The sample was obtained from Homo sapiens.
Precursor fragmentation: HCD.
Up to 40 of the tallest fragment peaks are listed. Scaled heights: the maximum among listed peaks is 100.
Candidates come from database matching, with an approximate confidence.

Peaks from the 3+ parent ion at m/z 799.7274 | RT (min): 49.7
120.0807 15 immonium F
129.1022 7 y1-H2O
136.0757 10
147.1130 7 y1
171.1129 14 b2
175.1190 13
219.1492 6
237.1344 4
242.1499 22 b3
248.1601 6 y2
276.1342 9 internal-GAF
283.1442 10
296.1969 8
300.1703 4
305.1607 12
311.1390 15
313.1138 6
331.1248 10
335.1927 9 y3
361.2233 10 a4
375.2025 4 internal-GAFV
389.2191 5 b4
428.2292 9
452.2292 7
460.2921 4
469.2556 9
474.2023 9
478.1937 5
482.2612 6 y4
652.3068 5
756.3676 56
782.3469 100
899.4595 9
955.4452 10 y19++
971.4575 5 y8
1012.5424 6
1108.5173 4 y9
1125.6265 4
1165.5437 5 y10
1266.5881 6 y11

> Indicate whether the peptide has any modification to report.
No, none to report.

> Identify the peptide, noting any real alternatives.
LGAFVGGSAGNSLTGHNNNFFSTK
Match probability: 99%
Alternatives: none in contention

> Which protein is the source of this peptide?
Ficolin-1 (FCN1, O00602), residues 236 to 259.

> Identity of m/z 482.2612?
For m/z 482.2612, the assignment is y4: the last 4 residues (FSTK), charge 1+.